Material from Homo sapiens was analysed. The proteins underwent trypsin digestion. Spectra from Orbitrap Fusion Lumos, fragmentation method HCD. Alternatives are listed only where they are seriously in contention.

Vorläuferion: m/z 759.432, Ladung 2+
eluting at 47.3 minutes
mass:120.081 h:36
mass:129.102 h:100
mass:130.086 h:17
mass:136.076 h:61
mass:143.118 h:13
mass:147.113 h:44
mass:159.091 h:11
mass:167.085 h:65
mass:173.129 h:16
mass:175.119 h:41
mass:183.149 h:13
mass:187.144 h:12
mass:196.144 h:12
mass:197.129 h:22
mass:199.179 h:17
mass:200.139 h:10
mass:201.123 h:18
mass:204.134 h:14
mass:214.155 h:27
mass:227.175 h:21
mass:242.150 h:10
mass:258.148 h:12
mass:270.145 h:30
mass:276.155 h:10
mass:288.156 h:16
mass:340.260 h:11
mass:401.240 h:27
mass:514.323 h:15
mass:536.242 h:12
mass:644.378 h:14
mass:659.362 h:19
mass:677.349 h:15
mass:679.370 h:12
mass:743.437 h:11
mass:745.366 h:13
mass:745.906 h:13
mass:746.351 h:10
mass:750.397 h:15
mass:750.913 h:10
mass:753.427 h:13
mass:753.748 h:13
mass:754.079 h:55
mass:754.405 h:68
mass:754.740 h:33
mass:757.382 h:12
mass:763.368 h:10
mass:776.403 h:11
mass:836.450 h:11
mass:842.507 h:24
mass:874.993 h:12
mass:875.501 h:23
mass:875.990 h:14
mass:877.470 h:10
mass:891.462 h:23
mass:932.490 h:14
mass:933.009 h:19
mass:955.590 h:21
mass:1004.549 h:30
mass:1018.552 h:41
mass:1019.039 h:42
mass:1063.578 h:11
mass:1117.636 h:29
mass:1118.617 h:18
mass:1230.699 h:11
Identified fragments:
y(1)	147.113
y(2)	276.155
y(4)	536.242
y(6)	763.368
y(7)	891.462
y(8)	1004.549
y(9)	1117.636
y(10)	1230.699
b(3)	288.156
b(4)	401.240
b(5)	514.323
y(1)-H2O	129.102
y(1)-NH3	130.086
y(2)-H2O	258.148
y(6)-H2O	745.366
y(6)-NH3	746.351
b(3)-H2O	270.145
prec-NH3^2	750.913
int(LII)	340.260
Best match: SSLIILKQVMEEK
Certainty: 0.99
Modifications: none; Formula: C67H120N16O21S; Calculated monoisotopic mass: 1516.8535 Da; Intensity explained: 31%; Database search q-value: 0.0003; Order not shown by the fragments: S1-L3, Q8-V9, M10-E11